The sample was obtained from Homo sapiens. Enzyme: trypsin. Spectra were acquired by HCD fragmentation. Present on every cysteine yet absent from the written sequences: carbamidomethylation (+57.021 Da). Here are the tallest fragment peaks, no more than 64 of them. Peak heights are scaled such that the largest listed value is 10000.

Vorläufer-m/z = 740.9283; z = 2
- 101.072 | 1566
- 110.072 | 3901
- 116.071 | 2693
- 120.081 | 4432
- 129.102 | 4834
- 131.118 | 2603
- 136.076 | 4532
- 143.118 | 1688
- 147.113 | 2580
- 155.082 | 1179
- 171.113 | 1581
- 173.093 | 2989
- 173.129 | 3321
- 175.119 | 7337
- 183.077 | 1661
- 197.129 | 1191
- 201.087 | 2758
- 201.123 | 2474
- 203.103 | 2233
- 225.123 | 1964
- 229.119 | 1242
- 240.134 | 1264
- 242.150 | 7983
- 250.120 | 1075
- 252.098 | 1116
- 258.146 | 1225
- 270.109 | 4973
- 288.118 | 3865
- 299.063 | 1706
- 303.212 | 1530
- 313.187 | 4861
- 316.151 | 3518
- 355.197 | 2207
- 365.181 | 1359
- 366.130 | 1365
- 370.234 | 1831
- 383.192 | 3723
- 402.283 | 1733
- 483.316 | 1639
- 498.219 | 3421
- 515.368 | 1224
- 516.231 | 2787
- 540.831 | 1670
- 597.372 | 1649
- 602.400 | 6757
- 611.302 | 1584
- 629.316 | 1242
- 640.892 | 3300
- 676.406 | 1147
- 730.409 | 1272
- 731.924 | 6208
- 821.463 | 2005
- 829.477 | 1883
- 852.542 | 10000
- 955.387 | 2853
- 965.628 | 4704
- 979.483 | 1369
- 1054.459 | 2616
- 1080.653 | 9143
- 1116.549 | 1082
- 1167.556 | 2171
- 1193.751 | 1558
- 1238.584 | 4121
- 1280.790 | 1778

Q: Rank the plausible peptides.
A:
  EASIDILHSIVKR	firm, 99%

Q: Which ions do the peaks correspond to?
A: 110.072 H immonium, 173.093 a2+, 173.129 int. SI-CO, 175.119 y1+, 183.077 b2-H2O+, 201.087 b2+, 201.123 int. SI, 229.119 int. ID, 270.109 b3-H2O+, 288.118 b3+, 303.212 y2+, 316.151 int. SID, 370.234 y6++, 383.192 b4-H2O+, 402.283 y3+, 483.316 y8++, 498.219 b5-H2O+, 515.368 y4+, 516.231 b5+, 540.831 y9++, 597.372 y10++, 602.400 y5+, 611.302 b6-H2O+, 629.316 b6+, 640.892 y11++, 676.406 y12++, 731.924 p-H2O++, 852.542 y7+, 965.628 y8+, 1080.653 y9+

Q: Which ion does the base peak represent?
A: m/z 852.542 represents y7+, namely the last 7 residues (LHSIVKR), charge 1+.